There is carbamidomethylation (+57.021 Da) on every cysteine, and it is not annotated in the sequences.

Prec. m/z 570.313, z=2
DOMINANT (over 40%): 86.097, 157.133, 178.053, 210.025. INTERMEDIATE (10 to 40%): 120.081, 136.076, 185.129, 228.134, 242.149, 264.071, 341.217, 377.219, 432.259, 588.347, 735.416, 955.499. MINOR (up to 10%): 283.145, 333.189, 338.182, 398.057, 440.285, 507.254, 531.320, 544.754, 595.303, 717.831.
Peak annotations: 86.097 -> L/I immonium, 157.133 -> a2, 735.416 -> y7, 588.347 -> y6, 136.076 -> Y immonium, 185.129 -> b2, 120.081 -> F immonium, 242.149 -> b3, 955.499 -> y9, 432.259 -> y4, 333.189 -> y3, 531.320 -> y5
Shortlist: {"ALGYFGVVTGR": "secure, 99%"}
Mods: none; Intensity explained: 67%; Backbone bonds with an ion: 7 of 10; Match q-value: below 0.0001; Source protein: Dynamin-like GTPase OPA1, mitochondrial (eat-3, Q18965); Location: 494-504; Precursor neutral mass: 1138.611 Da

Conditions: The sample material stems from Caenorhabditis elegans. Experimental condition: material: whole worms; extract: tryptic digest of worm lysate. Cleaved with trypsin. Data acquired on Q Exactive.